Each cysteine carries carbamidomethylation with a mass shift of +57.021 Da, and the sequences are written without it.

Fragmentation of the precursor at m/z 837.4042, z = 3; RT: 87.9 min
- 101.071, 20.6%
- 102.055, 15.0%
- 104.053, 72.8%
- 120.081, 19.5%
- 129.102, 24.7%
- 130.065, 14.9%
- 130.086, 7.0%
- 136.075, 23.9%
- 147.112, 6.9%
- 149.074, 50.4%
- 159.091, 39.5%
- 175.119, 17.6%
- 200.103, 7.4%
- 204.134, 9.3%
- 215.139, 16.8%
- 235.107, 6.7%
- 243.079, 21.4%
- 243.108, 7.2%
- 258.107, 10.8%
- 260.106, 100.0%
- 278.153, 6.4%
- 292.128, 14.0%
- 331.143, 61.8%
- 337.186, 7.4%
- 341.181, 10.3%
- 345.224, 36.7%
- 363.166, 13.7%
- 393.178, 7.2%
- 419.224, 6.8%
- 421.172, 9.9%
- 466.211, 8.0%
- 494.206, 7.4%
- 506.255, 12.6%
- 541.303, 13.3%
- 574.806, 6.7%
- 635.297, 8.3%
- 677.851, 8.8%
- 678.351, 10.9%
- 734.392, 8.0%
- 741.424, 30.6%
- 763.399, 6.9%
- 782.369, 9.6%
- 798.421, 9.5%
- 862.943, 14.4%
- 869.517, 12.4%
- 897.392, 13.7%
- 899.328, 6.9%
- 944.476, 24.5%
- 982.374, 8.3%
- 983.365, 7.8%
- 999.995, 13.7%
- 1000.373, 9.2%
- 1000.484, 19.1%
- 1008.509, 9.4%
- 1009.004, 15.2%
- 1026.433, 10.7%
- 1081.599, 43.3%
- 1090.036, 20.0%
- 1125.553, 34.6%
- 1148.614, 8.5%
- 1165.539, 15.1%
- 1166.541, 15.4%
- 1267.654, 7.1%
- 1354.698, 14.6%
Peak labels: 101.071 immonium Q, 102.055 immonium E, 104.053 immonium M, 136.075 immonium Y, 175.119 y1, 200.103 internal QA, 235.107 internal AY, 243.079 b2-NH3, 258.107 internal EQ, 260.106 b2, 292.128 internal YQ, 331.143 b3, 341.181 internal PDK, 345.224 y3, 363.166 internal QAY, 421.172 internal QYE, 466.211 a4, 494.206 b4, 541.303 y10^2+, 677.851 y13^2+, 678.351 y13^2+ isotope, 734.392 y14^2+, 741.424 y7, 798.421 y15^2+, 862.943 y16^2+, 869.517 y8, 944.476 y17^2+, 999.995 y18-NH3^2+, 1008.509 y18^2+, 1009.004 y18^2+ isotope, 1081.599 y10, 1090.036 y19^2+, 1125.553 y20^2+, 1267.654 y12, 1354.698 y13
Proposed peptides:
  MQAYQYEQISADPDKPLADGIR with an M+1 precursor (confidence 90%)
Cleavages seen: 14 of 21 | Protein: Transcription elongation factor SPT6 (SUPT6H, Q7KZ85) | Organism: Homo sapiens | Neutral mass: 2509.191 Da (M+1 peak) | Order not fixed by the main ion series: M1-Q2, A11-D12, P13-D14, P16-D19, G20-I21

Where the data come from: Species: Homo sapiens. Conditions of this sample: method: strong cation exchange fractionation; extract: strong cation exchange peptide fraction; fraction: SCX fraction 4. Proteins were subjected to digestion with trypsin. The fragmentation method was HCD.